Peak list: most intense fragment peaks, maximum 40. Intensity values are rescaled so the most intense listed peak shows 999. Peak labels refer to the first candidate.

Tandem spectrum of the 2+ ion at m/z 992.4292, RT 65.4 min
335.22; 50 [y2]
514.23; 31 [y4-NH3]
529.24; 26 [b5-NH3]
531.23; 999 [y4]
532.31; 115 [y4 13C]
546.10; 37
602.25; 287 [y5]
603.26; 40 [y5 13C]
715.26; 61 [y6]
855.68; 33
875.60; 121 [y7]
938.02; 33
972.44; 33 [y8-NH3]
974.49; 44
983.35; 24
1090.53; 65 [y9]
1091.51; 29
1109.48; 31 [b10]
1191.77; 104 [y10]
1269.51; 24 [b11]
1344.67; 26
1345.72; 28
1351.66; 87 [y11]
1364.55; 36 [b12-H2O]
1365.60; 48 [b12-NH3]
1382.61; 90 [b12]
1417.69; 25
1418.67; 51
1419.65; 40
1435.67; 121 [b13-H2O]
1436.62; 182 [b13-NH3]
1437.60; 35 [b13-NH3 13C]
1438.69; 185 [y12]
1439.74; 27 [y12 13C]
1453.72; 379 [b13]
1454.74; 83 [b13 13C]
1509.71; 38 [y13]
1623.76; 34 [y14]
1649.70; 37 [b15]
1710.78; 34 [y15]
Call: C(+57.02)ISNASC(+57.02)TTNC(+57.02)LAPVC(+57.02)R 99%
Modifications: carbamidomethylation on C1, carbamidomethylation on C7, carbamidomethylation on C11 and carbamidomethylation on C16 | Chemical formula: C76H130N26O28S4 | Theoretical neutral mass: 1982.8431 Da | Precursor mass error: +0.4 ppm | Share of listed intensity explained: 90% | Bonds covered: 12 of 16 | Neutral mass: 1982.844 Da

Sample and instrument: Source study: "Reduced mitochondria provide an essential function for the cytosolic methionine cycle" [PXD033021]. The biological material was derived from Paratrimastix pyriformis. Recorded for this sample: material: cells; tmt channels: differential centrifugation subcellular fractions (LOPIT). Digestion enzyme: trypsin. MS2 spectra: CID, acquired on Orbitrap Fusion. Low-resolution MS/MS; allow 0.5 m/z on fragment masses.